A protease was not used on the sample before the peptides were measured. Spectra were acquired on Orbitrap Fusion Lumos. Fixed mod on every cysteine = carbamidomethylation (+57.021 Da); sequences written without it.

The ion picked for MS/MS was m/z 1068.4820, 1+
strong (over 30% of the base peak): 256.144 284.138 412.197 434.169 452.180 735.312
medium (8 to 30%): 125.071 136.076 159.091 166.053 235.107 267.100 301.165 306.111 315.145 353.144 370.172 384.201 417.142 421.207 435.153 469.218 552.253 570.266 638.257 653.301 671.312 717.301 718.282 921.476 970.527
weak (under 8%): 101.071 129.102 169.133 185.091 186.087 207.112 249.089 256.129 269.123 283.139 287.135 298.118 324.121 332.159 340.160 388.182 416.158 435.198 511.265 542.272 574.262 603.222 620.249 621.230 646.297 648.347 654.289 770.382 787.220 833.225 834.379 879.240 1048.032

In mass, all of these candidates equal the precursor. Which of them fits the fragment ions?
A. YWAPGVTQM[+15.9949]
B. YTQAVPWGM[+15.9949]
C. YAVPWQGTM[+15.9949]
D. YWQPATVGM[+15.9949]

Choice C (YAVPWQGTM[+15.9949]).

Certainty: 0.99
Peak annotations:
166.053,y1
267.100,y2
324.121,y3
452.180,y4
638.257,y5
735.312,y6
834.379,y7
235.107,b2
249.089,y2-18
306.111,y3-18
388.182,y4-64
434.169,y4-18
435.153,y4-17
574.262,y5-64
620.249,y5-18
621.230,y5-17
671.312,y6-64
717.301,y6-18
718.282,y6-17
770.382,y7-64
207.112,a2
269.123,int. QGT-18
287.135,int. QGT
412.197,int. PWQ
469.218,int. PWQG
511.265,int. VPWQ
570.266,int. PWQGT
101.071,immonium Q
136.076,immonium Y
159.091,immonium W